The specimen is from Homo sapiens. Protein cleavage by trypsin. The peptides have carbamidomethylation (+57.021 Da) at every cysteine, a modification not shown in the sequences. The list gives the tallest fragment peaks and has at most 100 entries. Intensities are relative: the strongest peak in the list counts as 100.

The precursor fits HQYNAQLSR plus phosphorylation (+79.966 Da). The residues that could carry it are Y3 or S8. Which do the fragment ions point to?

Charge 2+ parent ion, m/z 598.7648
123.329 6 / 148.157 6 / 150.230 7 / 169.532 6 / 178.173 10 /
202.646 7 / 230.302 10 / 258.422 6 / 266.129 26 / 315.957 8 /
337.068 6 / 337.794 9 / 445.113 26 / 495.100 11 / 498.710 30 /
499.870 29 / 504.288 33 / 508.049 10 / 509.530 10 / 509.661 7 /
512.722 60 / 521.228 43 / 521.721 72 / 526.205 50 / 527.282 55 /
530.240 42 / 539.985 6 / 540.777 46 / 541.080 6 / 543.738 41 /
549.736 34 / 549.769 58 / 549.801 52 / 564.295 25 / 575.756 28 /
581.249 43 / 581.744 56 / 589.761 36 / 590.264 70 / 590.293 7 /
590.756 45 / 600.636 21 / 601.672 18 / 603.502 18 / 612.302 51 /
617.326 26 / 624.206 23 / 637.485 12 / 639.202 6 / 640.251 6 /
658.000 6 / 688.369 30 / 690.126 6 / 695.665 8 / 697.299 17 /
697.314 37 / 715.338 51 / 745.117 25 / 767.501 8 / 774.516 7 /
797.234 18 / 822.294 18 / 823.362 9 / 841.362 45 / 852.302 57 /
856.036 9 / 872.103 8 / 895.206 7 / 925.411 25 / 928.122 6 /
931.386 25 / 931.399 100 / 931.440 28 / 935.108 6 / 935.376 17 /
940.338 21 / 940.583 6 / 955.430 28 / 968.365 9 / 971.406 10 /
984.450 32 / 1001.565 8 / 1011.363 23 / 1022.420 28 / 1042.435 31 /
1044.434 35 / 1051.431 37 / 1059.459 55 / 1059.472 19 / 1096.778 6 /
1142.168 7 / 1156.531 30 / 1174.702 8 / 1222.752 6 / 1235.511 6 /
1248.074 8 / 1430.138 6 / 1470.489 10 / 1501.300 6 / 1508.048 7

Supporting ion data: y6 at 688.369, b6 at 822.294 and b7 at 935.376. Fit: Y3, not S8. The site of modification is Y3; the peptide is HQY(ph)NAQLSR.

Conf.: 0.99
Explained peaks: 266.13 (b2), 521.23 (y8-H2O 2+), 521.72 (y8-NH3 2+), 530.24 (y8 2+), 549.77 (p-H3PO4 2+), 589.76 (p-H2O 2+), 688.37 (y6), 822.29 (b6), 931.40 (y7), 935.38 (b7), 1022.42 (b8), 1042.44 (y8-NH3), 1059.46 (y8)